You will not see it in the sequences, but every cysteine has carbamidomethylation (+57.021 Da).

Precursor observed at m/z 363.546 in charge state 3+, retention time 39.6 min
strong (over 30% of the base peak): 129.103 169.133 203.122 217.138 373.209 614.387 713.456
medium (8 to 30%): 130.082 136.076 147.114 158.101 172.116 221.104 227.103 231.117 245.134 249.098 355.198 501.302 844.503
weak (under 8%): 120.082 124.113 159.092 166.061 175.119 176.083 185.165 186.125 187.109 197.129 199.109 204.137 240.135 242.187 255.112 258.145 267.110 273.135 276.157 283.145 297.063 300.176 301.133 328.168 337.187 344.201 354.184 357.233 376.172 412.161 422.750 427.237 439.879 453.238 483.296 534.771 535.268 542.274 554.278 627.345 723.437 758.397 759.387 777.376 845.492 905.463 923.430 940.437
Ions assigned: 147.114 y1; 276.157 y2; 373.209 y3; 187.109 y3++; 501.302 y4; 614.387 y5; 713.456 y6; 357.233 y6++; 844.503 y7; 422.750 y7++; 245.134 b2; 376.172 b3; 129.103 y1-H2O; 258.145 y2-H2O; 355.198 y3-H2O; 483.296 y4-H2O; 217.138 a2; 199.109 internal-PE-CO; 203.122 internal-MV-CO; 227.103 internal-PE; 231.117 internal-MV; 242.187 internal-LK; 344.201 internal-LMV
First choice: MLMVLKPEK
Certainty: 99%
Not ruled out: none
Molecular formula: C49H89N11O12S2
Calculated monoisotopic mass: 1087.6134 Da
Explained intensity: 64%
Cleavages seen: 7 of 8
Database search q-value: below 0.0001
Taxon: Brucella abortus
Observed mass: 1087.616 Da
Residues whose order the peaks leave open: M1-L2

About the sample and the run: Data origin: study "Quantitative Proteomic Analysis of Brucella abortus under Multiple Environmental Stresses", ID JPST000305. The sample analysed here came from Brucella abortus. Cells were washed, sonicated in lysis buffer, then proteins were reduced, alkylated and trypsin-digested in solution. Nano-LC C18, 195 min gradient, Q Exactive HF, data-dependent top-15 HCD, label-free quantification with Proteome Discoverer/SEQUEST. Sample conditions: strain: 104-M; material: cells. For digestion, trypsin was used.